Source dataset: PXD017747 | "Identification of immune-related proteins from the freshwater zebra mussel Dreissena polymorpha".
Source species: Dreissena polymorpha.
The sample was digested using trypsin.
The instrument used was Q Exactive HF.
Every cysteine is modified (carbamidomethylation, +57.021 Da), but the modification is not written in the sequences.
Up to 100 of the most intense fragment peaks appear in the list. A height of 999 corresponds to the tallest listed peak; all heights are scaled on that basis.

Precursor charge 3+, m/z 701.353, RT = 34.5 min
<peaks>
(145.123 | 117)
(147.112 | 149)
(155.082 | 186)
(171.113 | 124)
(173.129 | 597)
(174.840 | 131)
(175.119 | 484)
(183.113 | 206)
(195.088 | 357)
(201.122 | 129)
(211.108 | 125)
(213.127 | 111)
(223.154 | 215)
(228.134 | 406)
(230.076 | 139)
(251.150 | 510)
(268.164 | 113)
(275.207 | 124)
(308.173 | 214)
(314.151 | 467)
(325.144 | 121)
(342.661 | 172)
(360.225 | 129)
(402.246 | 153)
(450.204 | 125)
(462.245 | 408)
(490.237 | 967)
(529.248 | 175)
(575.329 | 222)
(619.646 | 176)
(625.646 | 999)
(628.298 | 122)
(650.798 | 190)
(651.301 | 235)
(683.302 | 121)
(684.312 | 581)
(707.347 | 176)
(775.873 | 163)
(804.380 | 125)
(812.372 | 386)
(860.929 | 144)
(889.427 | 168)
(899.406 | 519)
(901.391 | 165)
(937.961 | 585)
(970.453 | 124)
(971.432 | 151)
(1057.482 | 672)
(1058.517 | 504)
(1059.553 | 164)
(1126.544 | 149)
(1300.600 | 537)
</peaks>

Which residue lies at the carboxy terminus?
The residue is arginine (R).

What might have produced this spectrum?
INPGLGHIGSVSASGAGHGGSGGR - 99%

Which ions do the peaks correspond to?
625.646 [y22^3], 490.237 [y6], 1057.482 [y13], 937.961 [y22^2], 684.312 [y8], 1300.600 [y16], 899.406 [y11], 251.150 [internal-HI], 175.119 [y1], 314.151 [y7^2], 462.245 [internal-PGLGH], 228.134 [b2], 812.372 [y10], 195.088 [internal-GH], 651.301 [y16^2 isotope], 575.329 [internal-PGLGHI], 223.154 [internal-HI-CO], 308.173 [internal-LGH], 650.798 [y16^2], 155.082 [internal-PG], 707.347 [y17^2], 529.248 [y13^2], 342.661 [y8^2], 889.427 [y21^2], 775.873 [y18^2], 860.929 [y20^2], 804.380 [y19^2], 211.108 [b2-NH3], 450.204 [y11^2], 171.113 [internal-GL], 970.453 [y12], 268.164 [internal-PGL]